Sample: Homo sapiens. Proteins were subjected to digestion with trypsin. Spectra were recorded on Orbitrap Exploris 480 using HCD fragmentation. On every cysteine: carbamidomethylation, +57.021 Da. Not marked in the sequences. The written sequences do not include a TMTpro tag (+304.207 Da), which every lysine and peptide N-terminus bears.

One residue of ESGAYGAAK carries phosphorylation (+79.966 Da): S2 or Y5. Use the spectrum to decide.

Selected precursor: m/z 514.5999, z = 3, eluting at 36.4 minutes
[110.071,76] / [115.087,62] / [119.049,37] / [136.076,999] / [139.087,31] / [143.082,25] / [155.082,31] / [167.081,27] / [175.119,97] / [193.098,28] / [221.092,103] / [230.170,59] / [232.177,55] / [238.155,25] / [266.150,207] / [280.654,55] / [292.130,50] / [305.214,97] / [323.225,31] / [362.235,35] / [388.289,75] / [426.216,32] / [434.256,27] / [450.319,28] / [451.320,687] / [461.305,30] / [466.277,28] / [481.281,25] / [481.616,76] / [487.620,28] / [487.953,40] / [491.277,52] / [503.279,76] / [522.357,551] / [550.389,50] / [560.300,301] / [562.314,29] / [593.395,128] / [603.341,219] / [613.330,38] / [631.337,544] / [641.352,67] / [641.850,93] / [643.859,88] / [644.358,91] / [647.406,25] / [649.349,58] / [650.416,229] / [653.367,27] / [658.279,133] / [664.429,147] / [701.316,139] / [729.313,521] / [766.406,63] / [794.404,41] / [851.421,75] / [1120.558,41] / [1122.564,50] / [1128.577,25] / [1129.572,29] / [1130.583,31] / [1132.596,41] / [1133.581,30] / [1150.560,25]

The modification resides on S2; written in full, ES[Phospho]GAYGAAK. b3 at 658.279 and b4 at 729.313: consistent with S2, not with Y5.

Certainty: near certain
Annotation: 115.087 int. AA-CO, 136.076 Imm-Y, 143.082 int. AA, 193.098 int. YG-CO, 221.092 int. YG, 292.130 int. GAY, 305.214 tag ion, 434.256 b1, 451.320 y1, 503.279 b2-H3PO4, 522.357 y2, 560.300 b3-H3PO4, 593.395 y3, 631.337 b4-H3PO4, 650.416 y4, 658.279 b3, 701.316 a4, 729.313 b4, 794.404 b5-H3PO4, 851.421 b6-H3PO4